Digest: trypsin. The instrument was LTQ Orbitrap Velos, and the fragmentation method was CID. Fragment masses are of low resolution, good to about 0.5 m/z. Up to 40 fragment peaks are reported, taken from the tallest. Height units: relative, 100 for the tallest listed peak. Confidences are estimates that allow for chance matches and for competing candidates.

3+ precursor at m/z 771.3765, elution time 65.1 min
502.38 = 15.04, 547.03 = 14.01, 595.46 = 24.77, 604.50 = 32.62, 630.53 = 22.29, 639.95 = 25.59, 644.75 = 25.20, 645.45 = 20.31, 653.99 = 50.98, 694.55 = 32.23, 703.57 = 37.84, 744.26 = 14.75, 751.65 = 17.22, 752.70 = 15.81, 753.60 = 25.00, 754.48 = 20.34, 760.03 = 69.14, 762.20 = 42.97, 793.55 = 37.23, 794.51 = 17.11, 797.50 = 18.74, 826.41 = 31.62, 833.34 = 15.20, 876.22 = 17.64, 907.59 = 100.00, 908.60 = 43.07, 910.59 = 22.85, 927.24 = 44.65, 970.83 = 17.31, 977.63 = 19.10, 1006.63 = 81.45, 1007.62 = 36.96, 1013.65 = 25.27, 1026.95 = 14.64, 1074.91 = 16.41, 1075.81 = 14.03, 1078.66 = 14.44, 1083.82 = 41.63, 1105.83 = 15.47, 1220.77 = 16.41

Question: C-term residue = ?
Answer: K, lysine.

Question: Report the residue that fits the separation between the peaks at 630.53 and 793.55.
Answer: Gap of 163.02 observed, consistent with residue mass 163.06 for tyrosine (Y).

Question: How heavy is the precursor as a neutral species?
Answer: The value is 2311.108 Da, the product of (m/z − 1.00728) and 3.

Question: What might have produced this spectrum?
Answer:
  QKSETSGDQMDVVNYQELLK, very strong, 99%

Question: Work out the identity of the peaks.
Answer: 502.38: y4; 547.03: b10^2; 595.46: b11-H2O^2; 604.50: b11^2; 630.53: y5; 653.99: b12^2; 694.55: b13-H2O^2; 703.57: b13^2; 751.65: b14-H2O^2; 793.55: y6; 794.51: y6 isotope; 826.41: y14^2; 907.59: y7; 908.60: y7 isotope; 970.83: b17^2; 1006.63: y8; 1007.62: y8 isotope; 1026.95: b18^2; 1083.82: b19^2; 1105.83: y9; 1220.77: y10

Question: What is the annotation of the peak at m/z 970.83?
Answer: Peak m/z 970.83 -> b17^2: the first 17 residues (QKSETSGDQMDVVNYQE), charge 2+.

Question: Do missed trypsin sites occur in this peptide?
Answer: 1 skipped, after K2.

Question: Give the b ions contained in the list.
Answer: b10, b11, b12, b13, b17, b18 and b19.